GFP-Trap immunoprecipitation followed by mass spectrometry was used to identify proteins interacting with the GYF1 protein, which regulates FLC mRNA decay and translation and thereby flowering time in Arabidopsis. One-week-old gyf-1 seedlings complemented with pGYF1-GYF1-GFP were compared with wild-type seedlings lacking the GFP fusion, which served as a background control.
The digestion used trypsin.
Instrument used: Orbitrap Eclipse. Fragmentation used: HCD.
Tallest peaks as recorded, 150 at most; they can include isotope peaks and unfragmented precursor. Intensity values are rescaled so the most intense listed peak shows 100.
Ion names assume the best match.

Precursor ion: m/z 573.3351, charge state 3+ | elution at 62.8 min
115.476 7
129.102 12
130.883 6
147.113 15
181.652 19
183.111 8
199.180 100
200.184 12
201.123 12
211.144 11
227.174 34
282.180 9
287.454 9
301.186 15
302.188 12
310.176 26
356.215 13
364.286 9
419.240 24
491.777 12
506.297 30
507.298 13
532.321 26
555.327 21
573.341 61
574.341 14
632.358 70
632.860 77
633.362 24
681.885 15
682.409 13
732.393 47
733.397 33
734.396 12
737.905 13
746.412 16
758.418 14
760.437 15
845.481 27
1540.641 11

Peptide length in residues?
Residues: 15.

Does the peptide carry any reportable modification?
Nope.

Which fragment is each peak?
| m/z | ion |
|---|---|
| 147.113 | y1 +K |
| 310.176 | y2 +Y |
| 506.297 | y4 +PV |
| 732.393 | y6 +PE |
| 845.481 | y7 +I |
| 491.777 | y8^2 +H |
| 632.358 | y11^2 +PLA |
| 681.885 | y12^2 +V |
| 746.412 | y13^2 +E |
| 227.174 | b2 +LI |
| 356.215 | b3 +E |
| 129.102 | y1-H2O |
| 737.905 | y13-NH3^2 |
| 199.180 | a2 |
| 211.144 | internal PL |
| 282.180 | internal PLA |
| 419.240 | internal PLAH |
| 532.321 | internal PLAHI |
| 200.184 | a2 iso1 |
| 507.298 | y4 iso1 |
| 632.860 | y11^2 iso1 |
| 633.362 | y11^2 iso2 |
| 733.397 | y6 iso1 |
| 734.396 | y6 iso2 |

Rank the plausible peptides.
LIEVPLAHIPEPVYK, probability 99%

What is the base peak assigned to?
m/z 199.180 is labelled a2, which refers to the first 2 residues (LI), charge 1+, minus CO.

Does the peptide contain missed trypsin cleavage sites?
Missed cleavages: none.